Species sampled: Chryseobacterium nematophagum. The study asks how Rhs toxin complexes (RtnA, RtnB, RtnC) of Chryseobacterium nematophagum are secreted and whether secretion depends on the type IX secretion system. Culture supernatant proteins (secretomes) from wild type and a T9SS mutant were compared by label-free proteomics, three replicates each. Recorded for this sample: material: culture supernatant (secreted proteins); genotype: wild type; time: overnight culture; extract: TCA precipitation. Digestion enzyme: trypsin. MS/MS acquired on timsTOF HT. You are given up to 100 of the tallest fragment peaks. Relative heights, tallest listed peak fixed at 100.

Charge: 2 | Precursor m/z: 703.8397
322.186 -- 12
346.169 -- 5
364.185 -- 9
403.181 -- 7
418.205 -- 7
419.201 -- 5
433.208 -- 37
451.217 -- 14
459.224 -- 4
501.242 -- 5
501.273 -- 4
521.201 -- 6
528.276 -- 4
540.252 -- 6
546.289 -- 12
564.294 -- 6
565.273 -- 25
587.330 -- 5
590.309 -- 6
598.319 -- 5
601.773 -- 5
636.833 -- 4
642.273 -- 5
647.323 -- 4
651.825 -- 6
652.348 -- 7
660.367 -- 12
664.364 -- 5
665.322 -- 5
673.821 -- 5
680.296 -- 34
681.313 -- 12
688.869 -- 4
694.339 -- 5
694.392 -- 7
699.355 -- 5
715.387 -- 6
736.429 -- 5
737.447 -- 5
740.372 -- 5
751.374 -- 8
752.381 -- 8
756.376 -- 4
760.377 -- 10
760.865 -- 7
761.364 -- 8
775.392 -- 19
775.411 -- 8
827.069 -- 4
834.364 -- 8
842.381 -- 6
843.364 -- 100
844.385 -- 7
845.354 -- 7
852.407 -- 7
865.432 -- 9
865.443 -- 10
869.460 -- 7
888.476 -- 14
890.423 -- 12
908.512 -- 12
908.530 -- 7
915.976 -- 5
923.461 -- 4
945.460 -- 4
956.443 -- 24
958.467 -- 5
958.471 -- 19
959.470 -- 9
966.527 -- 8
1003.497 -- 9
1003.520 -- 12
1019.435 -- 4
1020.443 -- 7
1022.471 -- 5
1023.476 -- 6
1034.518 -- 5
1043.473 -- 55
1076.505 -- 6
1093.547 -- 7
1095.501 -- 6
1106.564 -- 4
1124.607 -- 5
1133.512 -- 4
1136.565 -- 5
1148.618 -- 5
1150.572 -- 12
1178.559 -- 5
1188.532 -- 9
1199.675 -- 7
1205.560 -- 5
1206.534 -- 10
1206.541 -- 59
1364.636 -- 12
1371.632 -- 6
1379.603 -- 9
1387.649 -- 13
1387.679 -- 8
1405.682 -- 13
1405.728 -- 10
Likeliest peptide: SIYSIYDFGGQ(deam)R - fairly confident, 95%
PTMs: deamidation on Q11
Elemental formula: C64H91N15O21
Theoretical neutral mass: 1405.6514 Da
Precursor mass error: +9.6 ppm
Explained intensity: 39%
Cleavages seen: 7 of 11
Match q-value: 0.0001
Measured neutral mass: 1405.665 Da
Fragment ions: b3+ (364.185) | y4+ (418.205) | b4-H2O+ (433.208) | b4+ (451.217) | b5-H2O+ (546.289) | b5+ (564.294) | y5+ (565.273) | y6+ (680.296) | b7+ (842.381) | y7+ (843.364) | y8+ (956.443) | y9+ (1043.473) | y10-H2O+ (1188.532) | y10+ (1206.541)